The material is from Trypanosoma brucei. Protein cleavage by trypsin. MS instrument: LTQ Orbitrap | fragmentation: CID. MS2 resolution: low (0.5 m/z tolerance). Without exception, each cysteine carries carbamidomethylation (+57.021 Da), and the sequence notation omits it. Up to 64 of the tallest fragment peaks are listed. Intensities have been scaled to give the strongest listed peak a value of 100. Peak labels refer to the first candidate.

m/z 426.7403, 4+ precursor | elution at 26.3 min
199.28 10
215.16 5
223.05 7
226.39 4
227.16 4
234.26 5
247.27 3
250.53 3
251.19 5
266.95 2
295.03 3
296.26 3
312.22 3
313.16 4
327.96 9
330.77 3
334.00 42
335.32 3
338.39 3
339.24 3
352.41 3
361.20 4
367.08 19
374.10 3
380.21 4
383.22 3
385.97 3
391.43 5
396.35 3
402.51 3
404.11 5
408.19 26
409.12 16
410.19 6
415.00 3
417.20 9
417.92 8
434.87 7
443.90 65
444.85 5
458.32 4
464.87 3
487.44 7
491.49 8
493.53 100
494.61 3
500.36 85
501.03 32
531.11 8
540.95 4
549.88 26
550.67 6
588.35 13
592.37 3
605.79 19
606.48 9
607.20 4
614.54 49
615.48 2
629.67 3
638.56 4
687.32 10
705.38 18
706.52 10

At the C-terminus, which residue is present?
Lysine, K.

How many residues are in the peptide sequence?
Its length is 15 residues.

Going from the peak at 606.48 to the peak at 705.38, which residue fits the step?
Between the peaks lies a gap of 98.90, matching valine (V), for which the residue mass is 99.07.

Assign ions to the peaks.
199.28 a2
334.00 y9^3
367.08 y10^3
408.19 y7^2
443.90 y8^2
491.49 y9-H2O^2
493.53 y13^3
500.36 y9^2
549.88 y10^2
588.35 b5-H2O
606.48 b5
614.54 y11^2
705.38 b6
706.52 b6 M+1

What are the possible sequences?
LLSYEVIADRDGKPK
How sure: near certain

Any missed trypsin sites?
1 in total, after R10.

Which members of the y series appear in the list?
y7, y8, y9, y10, y11 and y13.

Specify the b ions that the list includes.
b5 and b6.

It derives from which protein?
Glucose-regulated protein 78, putative (Tb11.02.5450, Q384Q5), residues 117 to 131.